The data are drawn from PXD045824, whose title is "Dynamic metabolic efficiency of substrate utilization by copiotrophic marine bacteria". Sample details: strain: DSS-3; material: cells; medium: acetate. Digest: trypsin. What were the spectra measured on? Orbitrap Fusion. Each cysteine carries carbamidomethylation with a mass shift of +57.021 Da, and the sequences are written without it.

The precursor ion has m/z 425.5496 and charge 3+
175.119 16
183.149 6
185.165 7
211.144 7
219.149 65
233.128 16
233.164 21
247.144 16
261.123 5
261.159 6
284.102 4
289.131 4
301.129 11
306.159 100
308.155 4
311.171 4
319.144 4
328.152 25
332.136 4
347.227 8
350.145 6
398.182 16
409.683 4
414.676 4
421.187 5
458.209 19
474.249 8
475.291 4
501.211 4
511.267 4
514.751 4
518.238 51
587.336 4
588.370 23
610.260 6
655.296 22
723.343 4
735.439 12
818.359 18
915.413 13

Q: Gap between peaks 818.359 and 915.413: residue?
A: The distance between the peaks is 97.054, which fits the residue mass of proline (P), 97.053.

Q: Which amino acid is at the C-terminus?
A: Arginine, written R.

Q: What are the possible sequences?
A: {"FVLPYHPDMR": "99%"}

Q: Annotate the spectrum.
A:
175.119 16 y1
183.149 6 int. LP-28
185.165 7 unassigned
211.144 7 int. LP
219.149 65 a2
233.128 16 int. PY-28
233.164 21 unassigned
247.144 16 b2
261.123 5 int. PY
261.159 6 unassigned
284.102 4 unassigned
289.131 4 y2-17
301.129 11 int. YH
306.159 100 y2
308.155 4 unassigned
311.171 4 unassigned
319.144 4 y5-18^2
328.152 25 y5^2
332.136 4 unassigned
347.227 8 unassigned
350.145 6 int. HPD
398.182 16 int. PYH
409.683 4 y6^2
414.676 4 unassigned
421.187 5 y3
458.209 19 y7^2
474.249 8 unassigned
475.291 4 unassigned
501.211 4 y4-17
511.267 4 int. LPYH
514.751 4 y8^2
518.238 51 y4
587.336 4 unassigned
588.370 23 unassigned
610.260 6 int. PYHPD
655.296 22 y5
723.343 4 unassigned
735.439 12 unassigned
818.359 18 y6
915.413 13 y7

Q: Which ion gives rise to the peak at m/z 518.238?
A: m/z 518.238 is due to y4, that is, the last 4 residues (PDMR), charge 1+.

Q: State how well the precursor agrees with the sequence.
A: Theoretical m/z 425.5499; mass error -0.6 ppm.

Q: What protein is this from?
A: Glycerol-3-phosphate dehydrogenase (glpD, Q5LVH0, Ruegeria pomeroyi), residues 92 to 101.